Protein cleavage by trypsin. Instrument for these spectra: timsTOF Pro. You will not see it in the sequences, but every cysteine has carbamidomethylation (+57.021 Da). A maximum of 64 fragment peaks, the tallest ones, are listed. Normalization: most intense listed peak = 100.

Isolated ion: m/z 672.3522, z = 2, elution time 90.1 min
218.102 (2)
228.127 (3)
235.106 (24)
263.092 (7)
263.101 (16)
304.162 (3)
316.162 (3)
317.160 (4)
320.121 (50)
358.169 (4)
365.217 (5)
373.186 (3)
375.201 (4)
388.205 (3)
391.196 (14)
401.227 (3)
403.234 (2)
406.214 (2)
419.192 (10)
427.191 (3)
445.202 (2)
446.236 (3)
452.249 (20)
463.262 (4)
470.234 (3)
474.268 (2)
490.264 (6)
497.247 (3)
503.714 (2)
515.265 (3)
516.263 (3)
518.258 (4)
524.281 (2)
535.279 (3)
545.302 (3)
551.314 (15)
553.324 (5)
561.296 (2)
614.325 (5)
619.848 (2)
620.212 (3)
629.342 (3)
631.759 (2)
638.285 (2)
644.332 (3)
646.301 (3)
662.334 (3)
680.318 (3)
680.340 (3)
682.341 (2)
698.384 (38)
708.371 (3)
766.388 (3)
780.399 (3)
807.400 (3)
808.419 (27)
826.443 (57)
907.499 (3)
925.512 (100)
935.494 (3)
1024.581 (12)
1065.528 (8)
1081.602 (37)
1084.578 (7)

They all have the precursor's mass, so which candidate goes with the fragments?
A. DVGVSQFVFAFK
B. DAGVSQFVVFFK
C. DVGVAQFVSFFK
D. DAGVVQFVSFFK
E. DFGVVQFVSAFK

E, i.e. DFGVVQFVSAFK.

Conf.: firm
Interpreted peaks:
- 235.106: a2
- 263.101: b2
- 304.162: FGV internal
- 320.121: b3
- 365.217: y3
- 375.201: VQF internal
- 391.196: a4
- 403.234: FGVV internal
- 419.192: b4
- 452.249: y4
- 463.262: y8²⁺
- 474.268: VVQF internal
- 490.264: a5
- 518.258: b5
- 551.314: y5
- 698.384: y6
- 826.443: y7
- 907.499: y8-H2O
- 925.512: y8
- 1024.581: y9
- 1081.602: y10